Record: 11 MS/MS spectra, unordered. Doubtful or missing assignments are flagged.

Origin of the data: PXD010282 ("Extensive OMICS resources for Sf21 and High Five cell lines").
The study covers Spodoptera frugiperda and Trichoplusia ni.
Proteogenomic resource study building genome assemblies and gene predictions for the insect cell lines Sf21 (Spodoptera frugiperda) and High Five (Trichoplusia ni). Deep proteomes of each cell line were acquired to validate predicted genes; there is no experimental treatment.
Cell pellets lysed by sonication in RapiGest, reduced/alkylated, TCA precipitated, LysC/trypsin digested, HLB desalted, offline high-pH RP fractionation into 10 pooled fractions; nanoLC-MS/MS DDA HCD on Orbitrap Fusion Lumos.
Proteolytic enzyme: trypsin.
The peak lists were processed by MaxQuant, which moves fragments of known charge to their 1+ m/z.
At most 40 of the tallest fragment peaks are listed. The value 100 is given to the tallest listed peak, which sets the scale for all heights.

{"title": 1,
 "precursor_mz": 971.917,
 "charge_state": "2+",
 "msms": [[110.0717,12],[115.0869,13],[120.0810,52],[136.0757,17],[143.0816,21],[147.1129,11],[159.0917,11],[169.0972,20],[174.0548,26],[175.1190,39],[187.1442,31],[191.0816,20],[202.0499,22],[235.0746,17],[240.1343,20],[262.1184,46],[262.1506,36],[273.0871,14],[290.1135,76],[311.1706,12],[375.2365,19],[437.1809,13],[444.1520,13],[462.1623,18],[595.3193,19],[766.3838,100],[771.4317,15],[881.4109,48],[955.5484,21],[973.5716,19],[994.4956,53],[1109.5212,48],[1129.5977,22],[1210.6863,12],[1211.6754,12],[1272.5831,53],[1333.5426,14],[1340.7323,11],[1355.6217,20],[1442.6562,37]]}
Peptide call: W(diox)AFSM(ox)YDLDGNGYISR
Conf.: 0.90
Elemental formula: C86H119N21O29S
Bond coverage: 11 of 15
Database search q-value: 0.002
Order taken from the database: W1-A2, S4-M5, G10-N11, G12-Y13
Ions assigned: 120.0810 is immonium F, 136.0757 is immonium Y, 159.0917 is immonium W, 175.1190 is y1, 191.0816 is a1, 235.0746 is internal SM(ox), 262.1184 is a2, 262.1506 is y2, 290.1135 is b2, 375.2365 is y3, 437.1809 is b3, 595.3193 is y5, 766.3838 is y7, 881.4109 is y8, 994.4956 is y9, 1109.5212 is y10, 1272.5831 is y11, 1355.6217 is y12-CH4SO, 1442.6562 is y13-CH4SO

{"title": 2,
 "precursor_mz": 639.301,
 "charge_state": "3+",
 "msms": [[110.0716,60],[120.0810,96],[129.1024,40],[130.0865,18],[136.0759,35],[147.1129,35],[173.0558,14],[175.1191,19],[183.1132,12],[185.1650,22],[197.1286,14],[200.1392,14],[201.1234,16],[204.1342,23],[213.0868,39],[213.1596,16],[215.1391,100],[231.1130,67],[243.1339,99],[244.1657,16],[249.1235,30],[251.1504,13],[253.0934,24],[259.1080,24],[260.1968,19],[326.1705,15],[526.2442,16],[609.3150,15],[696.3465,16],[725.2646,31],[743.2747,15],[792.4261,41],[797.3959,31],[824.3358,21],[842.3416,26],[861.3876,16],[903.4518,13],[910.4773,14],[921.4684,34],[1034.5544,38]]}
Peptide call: HTMDNGSVVLTSFGM(ox)FR with an M+1 precursor
Conf.: 0.85
Elemental formula: C82H127N23O26S2
Bond coverage: 5 of 16
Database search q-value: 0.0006
Order taken from the database: H1-S7, V9-L10, T11-F13, G14-F16
Ions assigned: 110.0716 is immonium H, 120.0810 is immonium F, 175.1191 is y1, 526.2442 is y4, 609.3150 is y5-CH4SO, 696.3465 is y6-CH4SO, 725.2646 is b7-H2O, 743.2747 is b7, 797.3959 is y7-CH4SO, 824.3358 is b8-H2O, 842.3416 is b8, 861.3876 is y7, 910.4773 is y8-CH4SO

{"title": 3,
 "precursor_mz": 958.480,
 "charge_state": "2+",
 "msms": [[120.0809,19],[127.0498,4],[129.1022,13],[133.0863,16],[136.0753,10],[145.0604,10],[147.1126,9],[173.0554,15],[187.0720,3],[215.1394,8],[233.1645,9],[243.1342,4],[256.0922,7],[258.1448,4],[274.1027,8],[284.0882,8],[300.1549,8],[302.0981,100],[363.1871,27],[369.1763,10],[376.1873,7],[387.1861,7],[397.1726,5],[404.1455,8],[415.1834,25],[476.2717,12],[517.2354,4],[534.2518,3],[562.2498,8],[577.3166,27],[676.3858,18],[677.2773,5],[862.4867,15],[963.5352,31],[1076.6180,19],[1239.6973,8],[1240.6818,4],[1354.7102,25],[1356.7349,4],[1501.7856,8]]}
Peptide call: N(deam)GELFDYLTSVVTLSEK
Conf.: 0.98
Elemental formula: C86H134N18O31
Bond coverage: 13 of 16
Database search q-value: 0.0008
Order taken from the database: N1-G2, S10-V11, S15-E16
Ions assigned: 120.0809 is immonium F, 129.1022 is y1-H2O, 136.0753 is immonium Y, 145.0604 is a2, 147.1126 is y1, 173.0554 is b2, 187.0720 is internal GE, 215.1394 is internal LT, 243.1342 is internal EL, 258.1448 is y2-H2O, 274.1027 is a3, 284.0882 is b3-H2O, 300.1549 is internal GEL, 302.0981 is b3, 363.1871 is y3, 376.1873 is internal LFD, 387.1861 is a4, 397.1726 is b4-H2O, 415.1834 is b4, 476.2717 is y4, 534.2518 is a5, 562.2498 is b5, 577.3166 is y5, 676.3858 is y6, 677.2773 is b6, 862.4867 is y8, 963.5352 is y9, 1076.6180 is y10, 1354.7102 is y12, 1501.7856 is y13

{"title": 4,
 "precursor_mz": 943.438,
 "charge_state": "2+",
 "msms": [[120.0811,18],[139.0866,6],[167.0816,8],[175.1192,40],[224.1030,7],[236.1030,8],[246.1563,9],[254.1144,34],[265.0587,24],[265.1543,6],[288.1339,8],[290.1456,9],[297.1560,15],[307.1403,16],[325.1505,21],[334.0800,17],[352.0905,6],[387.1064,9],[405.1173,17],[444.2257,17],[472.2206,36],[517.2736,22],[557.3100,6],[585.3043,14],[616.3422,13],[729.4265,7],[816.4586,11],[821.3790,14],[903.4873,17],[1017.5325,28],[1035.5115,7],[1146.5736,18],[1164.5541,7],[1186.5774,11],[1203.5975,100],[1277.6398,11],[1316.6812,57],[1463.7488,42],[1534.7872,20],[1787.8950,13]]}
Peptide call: S(ph)PSAFLGENSSLVNLDR
Conf.: 0.95
Elemental formula: C77H125N22O31P
Bond coverage: 14 of 16
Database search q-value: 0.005
Order taken from the database: S1-P2, N14-L15
Ions assigned: 120.0811 is immonium F, 167.0816 is b2-H3PO4, 175.1192 is y1, 254.1144 is b3-H3PO4, 265.0587 is b2, 290.1456 is y2, 325.1505 is b4-H3PO4, 334.0800 is b3-H2O, 352.0905 is b3, 405.1173 is b4-H2O, 472.2206 is b5-H3PO4, 517.2736 is y4, 585.3043 is b6-H3PO4, 616.3422 is y5, 729.4265 is y6, 816.4586 is y7, 903.4873 is y8, 1017.5325 is y9, 1146.5736 is y10, 1186.5774 is y11-NH3, 1203.5975 is y11, 1316.6812 is y12, 1463.7488 is y13, 1534.7872 is y14

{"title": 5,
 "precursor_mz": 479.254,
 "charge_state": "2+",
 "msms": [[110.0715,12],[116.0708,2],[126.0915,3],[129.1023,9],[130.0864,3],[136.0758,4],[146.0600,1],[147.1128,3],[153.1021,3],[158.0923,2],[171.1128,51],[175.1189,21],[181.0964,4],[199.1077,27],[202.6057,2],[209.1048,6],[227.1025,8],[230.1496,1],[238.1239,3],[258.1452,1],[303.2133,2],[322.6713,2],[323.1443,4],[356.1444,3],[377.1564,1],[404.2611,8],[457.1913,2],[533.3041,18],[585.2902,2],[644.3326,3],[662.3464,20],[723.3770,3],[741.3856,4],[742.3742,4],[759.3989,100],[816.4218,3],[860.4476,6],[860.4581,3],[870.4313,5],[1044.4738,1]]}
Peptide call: PTPEETKR
Conf.: 0.99
Elemental formula: C40H68N12O15
Bond coverage: 7 of 7
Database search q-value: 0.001
Order taken from the database: none
Ions assigned: 158.0923 is y1-NH3, 171.1128 is a2, 175.1189 is y1, 181.0964 is b2-H2O, 199.1077 is b2, 227.1025 is internal PE, 230.1496 is internal TK, 303.2133 is y2, 322.6713 is y5-H2O^2, 356.1444 is internal PEE, 404.2611 is y3, 457.1913 is internal TPEE, 533.3041 is y4, 585.2902 is internal PEETK, 644.3326 is y5-H2O, 662.3464 is y5, 741.3856 is y6-H2O, 742.3742 is y6-NH3, 759.3989 is y6, 860.4476 is y7

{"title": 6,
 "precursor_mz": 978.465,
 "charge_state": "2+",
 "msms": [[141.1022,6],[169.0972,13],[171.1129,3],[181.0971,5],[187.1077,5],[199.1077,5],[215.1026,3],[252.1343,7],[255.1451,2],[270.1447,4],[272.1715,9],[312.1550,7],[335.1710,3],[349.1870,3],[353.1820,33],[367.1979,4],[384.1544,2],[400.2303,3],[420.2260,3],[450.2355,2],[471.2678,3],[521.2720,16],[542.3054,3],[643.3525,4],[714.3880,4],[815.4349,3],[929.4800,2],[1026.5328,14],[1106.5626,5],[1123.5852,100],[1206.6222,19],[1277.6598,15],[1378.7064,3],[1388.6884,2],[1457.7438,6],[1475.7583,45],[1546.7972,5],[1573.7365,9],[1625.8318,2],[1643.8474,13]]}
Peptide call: DVPAPTAT(ph)PPNTATAAQPR
Conf.: 0.98
Elemental formula: C80H131N24O31P
Bond coverage: 13 of 18
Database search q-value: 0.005
Order taken from the database: D1-V2, P5-T8, P18-R19
Ions assigned: 141.1022 is internal PA-CO, 169.0972 is internal PA, 171.1129 is internal PT-CO, 181.0971 is internal PT-H2O, 187.1077 is a2, 199.1077 is internal PT, 215.1026 is b2, 252.1343 is internal APT-H2O, 255.1451 is y2-NH3, 270.1447 is internal APT, 272.1715 is y2, 312.1550 is b3, 367.1979 is internal PAPT, 400.2303 is y3, 471.2678 is y4, 542.3054 is y5, 643.3525 is y6, 714.3880 is y7, 815.4349 is y8, 929.4800 is y9, 1026.5328 is y10, 1106.5626 is y11-NH3, 1123.5852 is y11, 1206.6222 is y12-H3PO4, 1277.6598 is y13-H3PO4, 1378.7064 is y14-H3PO4, 1475.7583 is y15-H3PO4, 1546.7972 is y16-H3PO4, 1573.7365 is y15, 1643.8474 is y17-H3PO4

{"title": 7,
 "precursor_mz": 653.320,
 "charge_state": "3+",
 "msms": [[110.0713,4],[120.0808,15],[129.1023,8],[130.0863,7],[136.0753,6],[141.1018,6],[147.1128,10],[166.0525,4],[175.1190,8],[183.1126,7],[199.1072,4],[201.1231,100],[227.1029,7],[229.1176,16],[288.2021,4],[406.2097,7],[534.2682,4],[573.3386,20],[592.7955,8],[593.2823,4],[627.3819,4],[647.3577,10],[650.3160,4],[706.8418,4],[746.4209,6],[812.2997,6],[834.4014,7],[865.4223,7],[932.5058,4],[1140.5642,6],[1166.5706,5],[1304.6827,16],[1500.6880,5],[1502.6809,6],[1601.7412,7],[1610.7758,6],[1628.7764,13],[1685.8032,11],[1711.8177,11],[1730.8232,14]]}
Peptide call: DLTSELDTLSVVLQC(cam)VK and a calcium ion in place of two protons (+37.947 Da), position not fixed by the fragments
Conf.: 0.90
Ions assigned: 129.1023 is y1-H2O, 130.0863 is y1-NH3, 147.1128 is y1, 201.1231 is a2, 229.1176 is b2, 406.2097 is y3, 534.2682 is y4, 647.3577 is y5, 650.3160 is y11^2, 746.4209 is y6, 812.2997 is b7, 865.4223 is y15^2, 932.5058 is y8, 1610.7758 is y14-H2O, 1628.7764 is y14, 1711.8177 is y15-H2O

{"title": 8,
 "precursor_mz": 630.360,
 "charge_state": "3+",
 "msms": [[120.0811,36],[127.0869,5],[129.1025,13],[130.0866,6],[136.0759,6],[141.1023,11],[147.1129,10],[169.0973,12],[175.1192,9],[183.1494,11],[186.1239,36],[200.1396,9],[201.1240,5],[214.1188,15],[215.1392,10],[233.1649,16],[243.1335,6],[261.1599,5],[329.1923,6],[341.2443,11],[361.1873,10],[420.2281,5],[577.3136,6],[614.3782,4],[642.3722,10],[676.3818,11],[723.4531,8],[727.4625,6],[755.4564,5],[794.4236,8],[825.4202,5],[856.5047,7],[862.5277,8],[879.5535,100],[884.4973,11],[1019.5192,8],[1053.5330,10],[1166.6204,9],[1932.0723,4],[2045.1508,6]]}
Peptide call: FLRPQLEPIFQVC(cam)IK with an M+1 precursor
Conf.: 0.90
Elemental formula: C89H142N22O21S
Bond coverage: 7 of 14
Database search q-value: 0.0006
Order taken from the database: F1-L2, R3-Q5, P8-I9, F10-V12, C13-I14
Ions assigned: 120.0811 is immonium F, 129.1025 is y1-H2O, 130.0866 is y1-NH3, 147.1129 is y1, 233.1649 is a2, 261.1599 is b2, 420.2281 is y3, 614.3782 is a5, 642.3722 is b5, 676.3818 is b11-H2O^2, 727.4625 is a6, 755.4564 is b6, 794.4236 is y6, 856.5047 is a7, 884.4973 is b7

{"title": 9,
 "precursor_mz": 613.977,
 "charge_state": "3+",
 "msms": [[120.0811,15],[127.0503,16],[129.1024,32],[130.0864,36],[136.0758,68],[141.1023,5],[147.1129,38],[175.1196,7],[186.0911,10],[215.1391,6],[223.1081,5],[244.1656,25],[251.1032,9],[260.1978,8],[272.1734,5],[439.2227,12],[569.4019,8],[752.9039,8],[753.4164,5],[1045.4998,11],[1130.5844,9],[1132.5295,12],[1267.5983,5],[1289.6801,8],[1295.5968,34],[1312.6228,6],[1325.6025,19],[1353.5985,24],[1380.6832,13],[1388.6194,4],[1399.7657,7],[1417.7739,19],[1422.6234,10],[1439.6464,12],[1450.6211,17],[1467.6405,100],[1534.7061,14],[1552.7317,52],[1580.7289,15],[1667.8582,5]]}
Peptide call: GDYSPLLNLVNENLIK, carrying a calcium ion in place of two protons (+37.947 Da) at an undetermined site
Conf.: 0.40
Ions assigned: 129.1024 is y1-H2O, 130.0864 is y1-NH3, 136.0758 is immonium Y, 147.1129 is y1, 223.1081 is internal YS-CO, 244.1656 is y4^2, 251.1032 is internal YS, 260.1978 is y2, 752.9039 is y13^2, 1325.6025 is a12, 1353.5985 is b12, 1399.7657 is y12-H2O, 1417.7739 is y12, 1439.6464 is a13, 1450.6211 is b13-NH3, 1467.6405 is b13, 1552.7317 is a14, 1580.7289 is b14, 1667.8582 is y14

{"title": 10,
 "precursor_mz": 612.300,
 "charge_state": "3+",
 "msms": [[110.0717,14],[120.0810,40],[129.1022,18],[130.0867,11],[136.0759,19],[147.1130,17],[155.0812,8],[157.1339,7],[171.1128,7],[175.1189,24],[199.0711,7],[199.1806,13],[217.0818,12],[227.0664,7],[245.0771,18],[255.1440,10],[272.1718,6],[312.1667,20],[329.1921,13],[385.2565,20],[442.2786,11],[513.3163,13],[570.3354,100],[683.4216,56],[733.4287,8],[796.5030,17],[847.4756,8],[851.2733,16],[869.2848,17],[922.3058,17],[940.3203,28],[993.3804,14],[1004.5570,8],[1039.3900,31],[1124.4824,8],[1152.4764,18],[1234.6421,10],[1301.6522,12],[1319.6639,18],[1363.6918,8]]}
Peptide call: EDNIETEAVIIGAIGPR plus a calcium ion in place of two protons (+37.947 Da), site not determined
Conf.: 0.90
Ions assigned: 155.0812 is internal GP, 171.1128 is internal AV, 175.1189 is y1, 217.0818 is a2, 227.0664 is b2-H2O, 245.0771 is b2, 255.1440 is y2-NH3, 272.1718 is y2, 312.1667 is y3-NH3, 329.1921 is y3, 442.2786 is y4, 513.3163 is y5, 570.3354 is y6, 683.4216 is y7, 796.5030 is y8, 851.2733 is b7-H2O, 869.2848 is b7, 922.3058 is b8-H2O, 940.3203 is b8, 1039.3900 is b9, 1124.4824 is a10, 1152.4764 is b10, 1234.6421 is y12, 1363.6918 is y13

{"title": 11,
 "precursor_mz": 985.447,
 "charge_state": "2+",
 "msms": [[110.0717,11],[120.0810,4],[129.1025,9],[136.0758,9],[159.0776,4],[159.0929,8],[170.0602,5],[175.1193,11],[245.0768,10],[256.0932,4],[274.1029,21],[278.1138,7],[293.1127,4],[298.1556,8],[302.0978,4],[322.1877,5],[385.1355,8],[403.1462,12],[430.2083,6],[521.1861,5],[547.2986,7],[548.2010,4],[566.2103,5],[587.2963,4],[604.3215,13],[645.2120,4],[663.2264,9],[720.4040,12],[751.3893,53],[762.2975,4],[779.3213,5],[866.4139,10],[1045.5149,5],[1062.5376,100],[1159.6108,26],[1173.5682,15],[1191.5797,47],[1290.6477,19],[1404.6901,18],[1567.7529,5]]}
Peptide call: TGDEYNVEPVDFGPGAFR
Conf.: 0.99
Elemental formula: C88H124N22O30
Bond coverage: 13 of 17
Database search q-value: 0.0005
Order taken from the database: T1-G2, P9-V10, P14-A16
Ions assigned: 120.0810 is immonium F, 136.0758 is immonium Y, 159.0776 is b2, 175.1193 is y1, 245.0768 is internal DE, 256.0932 is b3-H2O, 274.1029 is b3, 278.1138 is internal YN, 293.1127 is internal EY, 302.0978 is internal GDE, 322.1877 is y2, 385.1355 is b4-H2O, 403.1462 is b4, 547.2986 is y5, 548.2010 is b5-H2O, 566.2103 is b5, 587.2963 is y6-NH3, 604.3215 is y6, 663.2264 is b6-NH3, 751.3893 is y7, 762.2975 is b7-NH3, 779.3213 is b7, 866.4139 is y8, 1045.5149 is y10-NH3, 1062.5376 is y10, 1173.5682 is y11-H2O, 1191.5797 is y11, 1290.6477 is y12, 1404.6901 is y13, 1567.7529 is y14